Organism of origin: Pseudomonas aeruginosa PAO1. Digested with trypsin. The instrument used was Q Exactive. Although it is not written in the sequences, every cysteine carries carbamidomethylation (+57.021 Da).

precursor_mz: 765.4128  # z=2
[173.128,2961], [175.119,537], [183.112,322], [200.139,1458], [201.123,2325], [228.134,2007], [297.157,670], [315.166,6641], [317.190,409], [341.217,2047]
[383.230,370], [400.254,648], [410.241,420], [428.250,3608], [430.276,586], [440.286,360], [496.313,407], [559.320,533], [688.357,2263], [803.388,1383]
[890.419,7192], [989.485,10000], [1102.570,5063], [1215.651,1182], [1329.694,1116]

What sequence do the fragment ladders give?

A precursor at m/z 765.4128 with charge 2+ means a neutral mass of 1528.811 Da.

The y series is read from the C-terminus and starts from water plus a proton (19.018):
y1 175.119: +156.101 = R
y3 317.190: +142.071 = a mass that would fit A + A
y4 430.276: +113.086 = L/I
y5 559.320: +129.044 = E
y6 688.357: +129.037 = E
y7 803.388: +115.031 = D
y8 890.419: +87.031 = S
y9 989.485: +99.066 = V
y10 1102.570: +113.085 = L/I
y11 1215.651: +113.081 = L/I
y12 1329.694: +114.043 = N
Between the last y ion and the whole peptide (MH+): 200.12 = a gap that may be L/I + S, or T + V (this step gives no order)

Start at 1.007 (a proton) and follow the b series from the N-terminus:
b2 201.123: +200.116 = a gap that may be L/I + S, or T + V (this step gives no order)
b3 315.166: +114.043 = N
b4 428.250: +113.084 = L/I

These singly charged ions give only part of the sequence: (200.116 Da)NLLVSDEEL(142.071 Da)R. L is written for L/I.

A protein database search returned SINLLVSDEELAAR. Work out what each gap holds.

The gap of 200.116 is SI, calculated 200.116.
The gap of 142.071 is AA, calculated 142.074.
The whole peptide comes to 1528.810 Da, against 1528.811 measured.

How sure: 99%
Interpreted peaks:
175.119: y1
317.190: y3
430.276: y4
559.320: y5
688.357: y6
803.388: y7
890.419: y8
989.485: y9
1102.570: y10
1215.651: y11
1329.694: y12
201.123: b2
315.166: b3
428.250: b4
183.112: b2-H2O
297.157: b3-H2O
410.241: b4-H2O
173.128: a2
400.254: a4
200.139: int. IN-CO
228.134: int. IN
341.217: int. INL
440.286: int. NLLV